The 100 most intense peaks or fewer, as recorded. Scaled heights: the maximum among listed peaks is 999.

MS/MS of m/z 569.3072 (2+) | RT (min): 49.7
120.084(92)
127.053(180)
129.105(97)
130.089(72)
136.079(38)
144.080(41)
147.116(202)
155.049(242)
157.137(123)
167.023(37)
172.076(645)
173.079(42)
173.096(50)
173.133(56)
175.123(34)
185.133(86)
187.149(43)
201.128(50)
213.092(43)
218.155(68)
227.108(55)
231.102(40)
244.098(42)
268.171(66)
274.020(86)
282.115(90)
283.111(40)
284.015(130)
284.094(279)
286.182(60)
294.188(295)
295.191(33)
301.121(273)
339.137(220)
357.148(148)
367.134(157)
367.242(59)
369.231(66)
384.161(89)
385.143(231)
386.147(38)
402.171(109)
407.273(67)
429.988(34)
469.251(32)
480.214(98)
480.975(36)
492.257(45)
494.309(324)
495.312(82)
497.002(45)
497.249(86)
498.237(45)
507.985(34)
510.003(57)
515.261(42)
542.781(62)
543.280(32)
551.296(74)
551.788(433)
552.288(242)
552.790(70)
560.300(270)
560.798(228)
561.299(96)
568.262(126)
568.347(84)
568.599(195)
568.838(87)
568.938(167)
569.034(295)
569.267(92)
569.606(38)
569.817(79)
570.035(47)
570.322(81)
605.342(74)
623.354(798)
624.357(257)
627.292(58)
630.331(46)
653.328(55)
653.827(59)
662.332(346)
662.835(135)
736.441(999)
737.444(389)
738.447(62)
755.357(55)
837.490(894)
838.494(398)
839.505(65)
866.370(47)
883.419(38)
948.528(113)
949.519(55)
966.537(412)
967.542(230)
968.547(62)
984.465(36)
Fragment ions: p-H2O 2+ at 560.30, p-H2O 2+ iso1 at 560.80, p-H2O 2+ iso2 at 561.30, imm(F) at 120.08, y3 at 407.27, b5-NH3 at 627.29
Rank 1: [Carbamyl]-KETIESLFK
Probability correct: 0.40

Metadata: Organism: Homo sapiens. The experiment used HCD for fragmentation.